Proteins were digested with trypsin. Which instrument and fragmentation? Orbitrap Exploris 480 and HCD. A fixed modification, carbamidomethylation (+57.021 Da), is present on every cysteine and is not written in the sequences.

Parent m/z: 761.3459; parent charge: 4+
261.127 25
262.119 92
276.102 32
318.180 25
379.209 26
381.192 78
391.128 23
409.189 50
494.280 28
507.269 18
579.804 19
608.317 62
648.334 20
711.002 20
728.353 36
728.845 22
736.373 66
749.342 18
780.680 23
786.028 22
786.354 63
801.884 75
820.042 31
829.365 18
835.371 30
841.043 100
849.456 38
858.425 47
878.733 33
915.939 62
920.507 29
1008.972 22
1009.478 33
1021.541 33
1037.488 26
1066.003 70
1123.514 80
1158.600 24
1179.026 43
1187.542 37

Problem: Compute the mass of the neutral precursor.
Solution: Mass (neutral) 3041.354 Da, computed as (m/z − 1.00728) × 4.

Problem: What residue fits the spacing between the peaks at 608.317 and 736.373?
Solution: For a gap of 128.056, the match is glutamine (Q), with residue mass 128.059.

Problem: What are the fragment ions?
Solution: 261.127 -> int(IM(+15.99)) | 262.119 -> b3+ | 276.102 -> int(M(+15.99)Q) | 318.180 -> int(GFI) | 379.209 -> y3+ | 381.192 -> a4+ | 391.128 -> int(M(+15.99)QD) | 409.189 -> b4+ | 507.269 -> y4+ | 579.804 -> y10++ | 608.317 -> y5+ | 648.334 -> y11++ | 711.002 -> y19+++ | 728.353 -> y12++ | 736.373 -> y6+ | 749.342 -> y20+++ | 801.884 -> y13++ | 841.043 -> y22+++ | 849.456 -> y7+ | 858.425 -> y14++ | 878.733 -> y23+++ | 915.939 -> y15++ | 920.507 -> y8+ | 1008.972 -> y17++ | 1009.478 -> y17++ isotope | 1021.541 -> y9+ | 1037.488 -> y18++ | 1066.003 -> y19++ | 1123.514 -> y20++ | 1158.600 -> y10+ | 1179.026 -> y21-NH3++ | 1187.542 -> y21++

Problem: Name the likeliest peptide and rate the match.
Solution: GFGFIM(+15.99)QDGGGEDLFCHHTAIQTQGFR
Estimated confidence: very strong

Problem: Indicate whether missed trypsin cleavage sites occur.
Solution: Count: 0.

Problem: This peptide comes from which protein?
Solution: Cold-shock protein, CspA family (MXAN_3345, Q1D730), residues 14 to 40.

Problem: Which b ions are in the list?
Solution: b3 and b4.